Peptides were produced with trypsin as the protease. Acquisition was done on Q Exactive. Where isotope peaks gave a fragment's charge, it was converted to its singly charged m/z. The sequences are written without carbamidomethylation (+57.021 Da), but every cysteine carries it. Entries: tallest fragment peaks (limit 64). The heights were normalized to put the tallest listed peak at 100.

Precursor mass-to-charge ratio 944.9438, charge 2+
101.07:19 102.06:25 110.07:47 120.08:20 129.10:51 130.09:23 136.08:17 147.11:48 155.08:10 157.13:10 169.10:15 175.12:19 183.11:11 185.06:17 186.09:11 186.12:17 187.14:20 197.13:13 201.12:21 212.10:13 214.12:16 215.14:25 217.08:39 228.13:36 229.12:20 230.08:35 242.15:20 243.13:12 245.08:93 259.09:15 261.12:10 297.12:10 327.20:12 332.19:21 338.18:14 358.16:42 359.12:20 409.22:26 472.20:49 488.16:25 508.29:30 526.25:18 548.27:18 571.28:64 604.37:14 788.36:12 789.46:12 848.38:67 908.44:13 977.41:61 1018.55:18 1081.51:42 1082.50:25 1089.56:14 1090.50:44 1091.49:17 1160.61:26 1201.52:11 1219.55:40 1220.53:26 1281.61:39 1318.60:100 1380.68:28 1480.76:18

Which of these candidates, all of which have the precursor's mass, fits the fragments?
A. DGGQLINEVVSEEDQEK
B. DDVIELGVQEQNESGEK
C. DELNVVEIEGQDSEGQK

Select C (DELNVVEIEGQDSEGQK).

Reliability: 99%
Interpreted peaks: y12 (1318.60), b2 (245.08), y8 (848.38), b5 (571.28), y9 (977.41), y1-H2O (129.10), b4 (472.20), y1 (147.11), y10 (1090.50), b3 (358.16), b10-NH3 (1081.51), y11 (1219.55), a2 (217.08), internal LN (228.13), imm E (102.06), internal EL-CO (215.14), y1-NH3 (130.09), internal VE-CO (201.12), y3 (332.19), internal VE (229.12), imm Q (101.07), y5 (548.27), internal NV-CO (186.12), internal NV (214.12), internal LNV (327.20), internal EL (243.13), internal GQ (186.09), y11-H2O (1201.52)